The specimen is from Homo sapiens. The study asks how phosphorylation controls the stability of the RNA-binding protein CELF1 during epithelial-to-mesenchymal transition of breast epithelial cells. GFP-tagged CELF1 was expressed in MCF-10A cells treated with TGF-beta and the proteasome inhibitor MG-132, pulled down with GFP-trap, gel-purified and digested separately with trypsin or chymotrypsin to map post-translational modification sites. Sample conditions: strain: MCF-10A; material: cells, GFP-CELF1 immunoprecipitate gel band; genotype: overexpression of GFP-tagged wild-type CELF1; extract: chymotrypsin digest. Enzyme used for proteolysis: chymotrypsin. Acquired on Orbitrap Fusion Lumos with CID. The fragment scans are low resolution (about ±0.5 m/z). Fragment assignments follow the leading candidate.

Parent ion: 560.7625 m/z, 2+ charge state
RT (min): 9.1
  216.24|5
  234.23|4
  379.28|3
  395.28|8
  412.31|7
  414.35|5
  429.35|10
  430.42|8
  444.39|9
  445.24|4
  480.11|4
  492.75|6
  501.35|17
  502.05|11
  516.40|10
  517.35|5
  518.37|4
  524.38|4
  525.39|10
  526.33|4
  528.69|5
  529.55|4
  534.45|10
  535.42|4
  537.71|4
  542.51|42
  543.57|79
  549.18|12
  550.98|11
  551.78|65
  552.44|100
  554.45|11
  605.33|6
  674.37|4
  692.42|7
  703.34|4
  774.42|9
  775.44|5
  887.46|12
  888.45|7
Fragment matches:
precursor-H2O^2 551.78
y5-NH3 501.35
b9 887.46
b5 516.40
b4 429.35
b8 774.42
b4-NH3 412.31
y7 692.42
b9 M+1 888.45
y6 605.33
y2-H2O 216.24
b8 M+1 775.44
y2 234.23
y7-H2O 674.37
Hits: {"QQTASSGNLNT": "99%"}
Precursor mass error: -4.6 ppm | Matched intensity: 31% | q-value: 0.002 | Source protein: CUGBP Elav-like family member 1 (CELF1, Q92879) | Precursor neutral mass: 1119.510 Da